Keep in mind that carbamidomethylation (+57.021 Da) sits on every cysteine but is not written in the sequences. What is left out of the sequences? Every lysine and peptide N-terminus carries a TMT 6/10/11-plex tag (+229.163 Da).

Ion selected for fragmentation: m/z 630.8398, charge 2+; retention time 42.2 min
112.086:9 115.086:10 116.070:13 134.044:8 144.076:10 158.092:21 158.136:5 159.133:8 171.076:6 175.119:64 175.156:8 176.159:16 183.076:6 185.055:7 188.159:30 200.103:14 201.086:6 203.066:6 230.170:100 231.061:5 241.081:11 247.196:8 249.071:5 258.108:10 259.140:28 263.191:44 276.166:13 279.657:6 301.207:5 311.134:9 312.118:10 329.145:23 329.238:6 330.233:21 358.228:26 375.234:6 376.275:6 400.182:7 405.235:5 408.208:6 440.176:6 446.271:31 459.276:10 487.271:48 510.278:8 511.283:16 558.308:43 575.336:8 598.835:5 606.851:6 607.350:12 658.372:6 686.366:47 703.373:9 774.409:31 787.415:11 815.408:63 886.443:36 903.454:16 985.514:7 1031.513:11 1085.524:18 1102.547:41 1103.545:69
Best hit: QEAQEAVTR - 0.99
Molecular formula: C49[13C]4H90N15[15N]O19; Calculated mass: 1259.6673 Da; Precursor error: -1.8 ppm; Bond coverage: 8 of 8; From protein: Plectin (PLEC, Q15149)
Assigned peaks: whole tag 230.170 | y1 175.119 | b5 815.408 | b2 487.271 | b4 686.366 | b3 558.308 | b6 886.443 | y7 774.409 | y4 446.271 | y2-NH3 259.140 | b1 358.228 | int(EAQ) 329.145 | y1-NH3 158.092 | a1 330.233 | y8 903.454 | int(AQ) 200.103 | y2 276.166 | a5 787.415 | int(QE) 258.108 | a2 459.276 | int(EAQ-H2O) 311.134 | imm(R-NH3) 112.086 | y6 703.373 | b7 985.514 | int(AQEA) 400.182 | y3 375.234 | int(EA-H2O) 183.076 | a4 658.372 | int(EA) 201.086

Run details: In terms of species, the sample is from Homo sapiens. Recorded for this sample: strain: KKU-213; material: biliary tract cancer cells; extract: whole proteome. The proteins were cleaved with trypsin. Tandem mass spectra were obtained on Q Exactive.